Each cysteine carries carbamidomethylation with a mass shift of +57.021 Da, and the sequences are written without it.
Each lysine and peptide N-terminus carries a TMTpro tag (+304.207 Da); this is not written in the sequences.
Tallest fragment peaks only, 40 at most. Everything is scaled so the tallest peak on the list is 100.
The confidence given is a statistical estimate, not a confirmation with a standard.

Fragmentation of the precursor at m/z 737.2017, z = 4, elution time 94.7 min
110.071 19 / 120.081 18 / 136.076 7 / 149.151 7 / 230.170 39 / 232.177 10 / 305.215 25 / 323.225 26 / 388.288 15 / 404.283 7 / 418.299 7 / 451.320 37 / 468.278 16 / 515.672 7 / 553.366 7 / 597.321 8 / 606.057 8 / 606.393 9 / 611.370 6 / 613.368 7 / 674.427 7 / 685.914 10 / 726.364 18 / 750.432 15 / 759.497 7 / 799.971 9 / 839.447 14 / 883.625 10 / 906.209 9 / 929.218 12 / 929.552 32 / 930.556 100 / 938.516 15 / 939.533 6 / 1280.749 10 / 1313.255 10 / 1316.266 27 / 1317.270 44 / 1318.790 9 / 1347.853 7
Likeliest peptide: YEEIVKEVSTYIKK
Match confidence: 99%
PTMs: only the fixed ones | Elemental formula: C112[13C]28H229N21[15N]8O37 | Error: +4.9 ppm | Share of listed intensity explained: 30% | Protein match: Elongation factor 1-alpha 1 (Eef1a1, P10126) | Location: 167-180 | Taxon: Mus musculus | Measured neutral mass: 2944.778 Da | Stretches of unproven order: S9-I12
Ions assigned: [(136.08, "immonium Y"), (305.22, "tag ion"), (451.32, "y1+"), (468.28, "b1+"), (597.32, "b2+"), (674.43, "y6++"), (685.91, "b6++"), (726.36, "b3+"), (750.43, "b7++"), (799.97, "b8++"), (839.45, "b4+"), (883.63, "y2+"), (938.52, "b5+"), (1347.85, "y6+")]

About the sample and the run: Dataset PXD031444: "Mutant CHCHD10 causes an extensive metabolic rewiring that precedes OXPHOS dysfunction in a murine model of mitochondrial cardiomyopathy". In terms of species, the sample is from Mus musculus. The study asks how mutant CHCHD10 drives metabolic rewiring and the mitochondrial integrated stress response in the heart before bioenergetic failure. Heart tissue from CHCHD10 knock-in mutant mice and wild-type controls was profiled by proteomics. Recorded for this sample: material: heart. The protease here was trypsin. MS instrument: Orbitrap Fusion Lumos | fragmentation: HCD.